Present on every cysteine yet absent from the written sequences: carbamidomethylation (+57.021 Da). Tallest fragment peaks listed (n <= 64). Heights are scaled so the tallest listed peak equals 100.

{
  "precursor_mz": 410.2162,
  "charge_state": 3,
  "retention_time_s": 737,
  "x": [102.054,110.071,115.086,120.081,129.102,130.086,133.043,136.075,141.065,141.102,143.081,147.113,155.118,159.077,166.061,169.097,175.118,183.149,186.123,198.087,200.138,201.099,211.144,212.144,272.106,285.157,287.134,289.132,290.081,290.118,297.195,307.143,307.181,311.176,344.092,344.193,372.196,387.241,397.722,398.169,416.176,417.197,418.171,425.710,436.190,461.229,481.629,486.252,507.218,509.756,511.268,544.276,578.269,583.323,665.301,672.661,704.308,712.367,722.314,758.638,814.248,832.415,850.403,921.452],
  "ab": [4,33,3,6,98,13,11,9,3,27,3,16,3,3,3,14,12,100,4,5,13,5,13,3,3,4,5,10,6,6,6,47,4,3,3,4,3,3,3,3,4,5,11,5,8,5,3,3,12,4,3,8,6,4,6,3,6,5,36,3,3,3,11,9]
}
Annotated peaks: 102.054 imm E | 115.086 internal AA-28 | 129.102 y1-18 | 130.086 y1-17 | 133.043 imm C(cam) | 141.065 internal SA-18 | 141.102 internal PA-28 | 143.081 internal AA | 147.113 y1 | 159.077 internal SA | 169.097 internal PA | 183.149 a2 | 186.123 internal KG | 200.138 internal AK | 211.144 b2 | 287.134 internal GSAA | 289.132 y2-18 | 290.081 internal EC | 290.118 y2-17 | 297.195 internal PAK | 307.143 y2 | 344.193 internal AKGS | 417.197 y8-17^2+ | 418.171 y3-18 | 425.710 y8^2+ | 436.190 y3 | 461.229 y9^2+ | 507.218 y4 | 509.756 y10^2+ | 578.269 y5 | 665.301 y6 | 704.308 y7-18 | 722.314 y7 | 832.415 y8-18 | 850.403 y8 | 921.452 y9
Peptide: PLPAKGSAAECK
Match confidence: 99%
Chemical formula: C52H89N15O17S
Intensity explained: 78%
Precursor neutral mass: 1227.627 Da

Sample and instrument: Conditions of this sample: run type: standard. How were the ions fragmented? By HCD. Material: synthetic peptides.